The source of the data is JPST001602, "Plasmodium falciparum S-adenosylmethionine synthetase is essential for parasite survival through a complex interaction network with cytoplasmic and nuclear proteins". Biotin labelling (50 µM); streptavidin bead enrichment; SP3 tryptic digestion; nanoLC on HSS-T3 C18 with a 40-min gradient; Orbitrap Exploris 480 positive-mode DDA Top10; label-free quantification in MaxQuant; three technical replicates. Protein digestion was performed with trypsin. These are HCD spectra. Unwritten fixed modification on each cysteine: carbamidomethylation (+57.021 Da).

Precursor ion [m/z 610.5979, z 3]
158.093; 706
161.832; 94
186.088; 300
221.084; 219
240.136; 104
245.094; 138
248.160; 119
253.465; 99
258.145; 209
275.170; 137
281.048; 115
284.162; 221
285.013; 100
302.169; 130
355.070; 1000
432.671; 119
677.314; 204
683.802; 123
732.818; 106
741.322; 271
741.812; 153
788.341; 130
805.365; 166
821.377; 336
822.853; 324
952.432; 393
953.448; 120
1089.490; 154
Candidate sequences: {"NAYDNYHFQGSEEQK": "very high, 99%"}
PTMs: none
Molecular formula: C79H108N22O29
Calculated monoisotopic mass: 1828.7653 Da
Mass error: +3.6 ppm
Explained intensity: 50%
Backbone bonds with an ion: 8 of 14
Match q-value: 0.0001
Measured neutral mass: 1828.772 Da
Order not shown by the fragments: N1-A2, N5-Y6, G10-E13, Q14-K15
Annotation: a2 at 158.09; y8 at 952.43; y13^2+ at 822.85; b2 at 186.09; y12^2+ at 741.32; y2-17 at 258.15; y6 at 677.31; y7 at 805.37; y9 at 1089.49; y2 at 275.17; y7-17 at 788.34; y11^2+ at 683.80